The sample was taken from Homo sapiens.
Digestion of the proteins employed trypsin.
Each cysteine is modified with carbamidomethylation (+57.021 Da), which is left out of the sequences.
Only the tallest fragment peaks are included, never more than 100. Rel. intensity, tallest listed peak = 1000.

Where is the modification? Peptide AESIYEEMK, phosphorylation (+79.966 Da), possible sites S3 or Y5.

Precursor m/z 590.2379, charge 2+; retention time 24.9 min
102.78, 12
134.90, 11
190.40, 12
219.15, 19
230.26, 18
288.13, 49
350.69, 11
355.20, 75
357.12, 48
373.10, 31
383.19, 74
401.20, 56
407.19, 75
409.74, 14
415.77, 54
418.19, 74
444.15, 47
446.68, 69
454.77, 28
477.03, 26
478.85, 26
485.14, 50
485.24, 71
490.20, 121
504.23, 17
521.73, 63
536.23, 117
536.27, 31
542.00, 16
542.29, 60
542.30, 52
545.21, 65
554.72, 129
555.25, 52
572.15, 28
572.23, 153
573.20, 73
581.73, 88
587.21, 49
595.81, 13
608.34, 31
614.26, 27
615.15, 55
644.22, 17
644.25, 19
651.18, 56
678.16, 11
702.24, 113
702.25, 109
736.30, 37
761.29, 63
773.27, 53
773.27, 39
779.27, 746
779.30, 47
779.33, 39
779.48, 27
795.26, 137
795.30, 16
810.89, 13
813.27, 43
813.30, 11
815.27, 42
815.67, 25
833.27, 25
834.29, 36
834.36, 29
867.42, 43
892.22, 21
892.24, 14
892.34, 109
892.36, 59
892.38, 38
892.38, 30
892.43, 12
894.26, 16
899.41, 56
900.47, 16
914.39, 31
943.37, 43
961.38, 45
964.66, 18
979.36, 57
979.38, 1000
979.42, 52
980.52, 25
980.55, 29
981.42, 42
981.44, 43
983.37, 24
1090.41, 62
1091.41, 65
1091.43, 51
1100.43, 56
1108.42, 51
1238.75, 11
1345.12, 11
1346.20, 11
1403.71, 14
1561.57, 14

The signal assigned to y_6++ at 446.68, y_5 at 779.27 and y_6 at 892.34 is compatible with Y5 and not with S3. Site = Y5; peptide = AESIY[+79.9663]EEMK.

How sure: confident
Ion assignments: y_3 (407.19) | y_4 (536.23) | y_5 (779.27) | y_6 (892.34) | y_6++ (446.68) | y_7 (979.38) | y_7++ (490.20) | y_8 (1108.42) | y_8++ (554.72) | b_4 (401.20) | b_6 (773.27) | y_7-H2O (961.38) | y_8-H2O (1090.41) | y_8-NH3 (1091.41) | b_4-H2O (383.19) | internal-SIY[+79.9663] (444.15) | internal-ESIY[+79.9663] (573.20)